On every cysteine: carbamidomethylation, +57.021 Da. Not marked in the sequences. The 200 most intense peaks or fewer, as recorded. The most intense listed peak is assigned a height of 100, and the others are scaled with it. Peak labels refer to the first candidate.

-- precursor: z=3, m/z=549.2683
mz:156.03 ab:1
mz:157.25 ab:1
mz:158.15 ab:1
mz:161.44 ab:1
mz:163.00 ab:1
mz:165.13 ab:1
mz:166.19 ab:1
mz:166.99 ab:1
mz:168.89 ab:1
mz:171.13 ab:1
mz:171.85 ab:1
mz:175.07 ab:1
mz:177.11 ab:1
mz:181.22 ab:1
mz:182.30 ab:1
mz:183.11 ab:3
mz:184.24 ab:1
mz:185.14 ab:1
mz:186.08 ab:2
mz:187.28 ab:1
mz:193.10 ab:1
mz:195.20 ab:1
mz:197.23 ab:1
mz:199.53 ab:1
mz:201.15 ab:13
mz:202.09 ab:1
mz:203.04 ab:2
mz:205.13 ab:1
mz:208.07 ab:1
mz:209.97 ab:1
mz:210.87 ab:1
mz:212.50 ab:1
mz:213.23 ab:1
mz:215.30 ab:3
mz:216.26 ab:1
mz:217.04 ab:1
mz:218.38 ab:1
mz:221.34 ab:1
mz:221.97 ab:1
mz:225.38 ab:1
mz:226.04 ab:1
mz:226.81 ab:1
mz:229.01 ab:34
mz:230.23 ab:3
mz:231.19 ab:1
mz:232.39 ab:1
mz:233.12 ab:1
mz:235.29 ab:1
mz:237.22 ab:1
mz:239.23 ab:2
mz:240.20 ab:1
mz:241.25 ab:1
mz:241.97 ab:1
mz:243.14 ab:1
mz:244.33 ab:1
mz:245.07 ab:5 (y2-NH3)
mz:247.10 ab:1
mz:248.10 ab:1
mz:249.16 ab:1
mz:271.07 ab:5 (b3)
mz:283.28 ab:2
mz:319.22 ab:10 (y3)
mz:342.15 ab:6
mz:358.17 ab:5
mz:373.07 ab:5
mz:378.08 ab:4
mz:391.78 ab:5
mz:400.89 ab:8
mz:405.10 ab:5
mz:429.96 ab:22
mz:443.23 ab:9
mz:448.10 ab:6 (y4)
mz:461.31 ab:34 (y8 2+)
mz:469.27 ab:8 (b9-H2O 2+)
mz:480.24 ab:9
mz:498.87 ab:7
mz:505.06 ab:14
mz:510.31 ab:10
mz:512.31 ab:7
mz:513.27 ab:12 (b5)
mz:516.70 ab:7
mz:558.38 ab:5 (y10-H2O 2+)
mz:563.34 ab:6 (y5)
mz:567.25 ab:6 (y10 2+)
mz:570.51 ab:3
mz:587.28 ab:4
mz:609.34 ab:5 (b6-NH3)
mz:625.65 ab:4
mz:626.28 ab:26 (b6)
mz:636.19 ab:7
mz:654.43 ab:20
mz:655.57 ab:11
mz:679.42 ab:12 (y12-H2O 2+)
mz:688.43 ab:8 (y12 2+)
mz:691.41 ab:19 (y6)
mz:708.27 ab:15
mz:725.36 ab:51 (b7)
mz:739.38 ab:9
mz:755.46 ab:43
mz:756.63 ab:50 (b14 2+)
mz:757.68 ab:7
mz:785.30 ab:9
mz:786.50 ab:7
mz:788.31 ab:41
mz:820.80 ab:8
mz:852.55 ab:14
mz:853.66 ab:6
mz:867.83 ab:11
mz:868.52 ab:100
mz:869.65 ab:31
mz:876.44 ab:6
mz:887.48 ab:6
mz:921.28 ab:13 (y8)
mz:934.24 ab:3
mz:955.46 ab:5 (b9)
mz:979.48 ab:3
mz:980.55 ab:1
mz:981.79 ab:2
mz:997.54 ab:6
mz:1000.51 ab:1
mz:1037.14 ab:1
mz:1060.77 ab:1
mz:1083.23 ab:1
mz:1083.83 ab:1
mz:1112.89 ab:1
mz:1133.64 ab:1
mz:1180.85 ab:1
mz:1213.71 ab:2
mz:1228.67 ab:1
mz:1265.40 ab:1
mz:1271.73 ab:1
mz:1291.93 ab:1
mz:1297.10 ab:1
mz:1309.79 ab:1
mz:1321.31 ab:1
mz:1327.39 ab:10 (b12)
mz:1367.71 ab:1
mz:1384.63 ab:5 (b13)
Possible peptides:
1. NGVELLVTEQDEGKD (0.99)
Modified residues: none
Matched intensity: 33%
Bonds covered: 10 of 14
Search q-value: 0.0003
Protein's organism: Bacillus subtilis
Order not shown by the fragments: N1-V3, E4-L5, T8-E9

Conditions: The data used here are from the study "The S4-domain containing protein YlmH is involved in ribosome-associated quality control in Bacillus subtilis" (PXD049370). The origin of the sample is Bacillus subtilis subsp. subtilis str. 168. Sample details: strain: 168; material: cells; medium: LB; extract: anti-FLAG affinity pull-down, in-gel tryptic digest. The digestion used trypsin. MS/MS acquired on Q Exactive Plus. Fragment m/z values are accurate only to about 0.5.